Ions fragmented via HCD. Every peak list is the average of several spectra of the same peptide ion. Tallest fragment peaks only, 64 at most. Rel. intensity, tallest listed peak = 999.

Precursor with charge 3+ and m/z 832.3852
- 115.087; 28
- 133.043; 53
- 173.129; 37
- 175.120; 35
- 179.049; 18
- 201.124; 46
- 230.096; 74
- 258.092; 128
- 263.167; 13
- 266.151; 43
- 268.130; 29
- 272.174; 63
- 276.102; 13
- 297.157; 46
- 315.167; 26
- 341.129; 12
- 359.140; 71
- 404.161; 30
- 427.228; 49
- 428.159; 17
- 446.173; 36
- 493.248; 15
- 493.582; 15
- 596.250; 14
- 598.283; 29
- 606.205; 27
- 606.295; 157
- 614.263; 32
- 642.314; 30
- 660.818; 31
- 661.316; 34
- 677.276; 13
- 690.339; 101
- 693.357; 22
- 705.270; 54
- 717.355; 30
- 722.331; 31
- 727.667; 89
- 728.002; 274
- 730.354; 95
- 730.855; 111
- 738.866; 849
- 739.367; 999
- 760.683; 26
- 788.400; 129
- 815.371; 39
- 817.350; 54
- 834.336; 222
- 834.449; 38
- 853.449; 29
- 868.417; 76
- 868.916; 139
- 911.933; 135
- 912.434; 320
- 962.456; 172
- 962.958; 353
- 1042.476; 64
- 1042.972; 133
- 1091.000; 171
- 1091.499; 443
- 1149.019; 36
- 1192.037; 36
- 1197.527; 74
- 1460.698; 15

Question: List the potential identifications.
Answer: LSNPC(cam)TSC(cam)VPPAPC(cam)TPC(cam)APRPR - almost certain

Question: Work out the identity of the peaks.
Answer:
739.367 → y6-NH3
738.866 → y13^2
962.958 → y17^2 isotope
962.456 → y17^2
1091.000 → y19^2
606.295 → y10^2
868.916 → y15^2 isotope
911.933 → y16^2
1042.972 → y18^2 isotope
788.400 → y14^2
258.092 → internal PC(cam)
730.855 → y13-NH3^2 isotope
690.339 → y12^2
730.354 → y13-NH3^2
727.667 → y19^3
868.417 → y15^2
230.096 → internal PC(cam)-CO
359.140 → internal PC(cam)T
1042.476 → y18^2
272.174 → y2
705.270 → internal PC(cam)TSC(cam)V
133.043 → immonium C(cam)
427.228 → y7^2
201.124 → b2
297.157 → b3-H2O
266.151 → internal PPA
173.129 → a2
446.173 → internal PC(cam)TS
175.120 → y1
853.449 → y7
606.205 → internal PC(cam)TSC(cam)
315.167 → b3
263.167 → y4^2
341.129 → internal PC(cam)T-H2O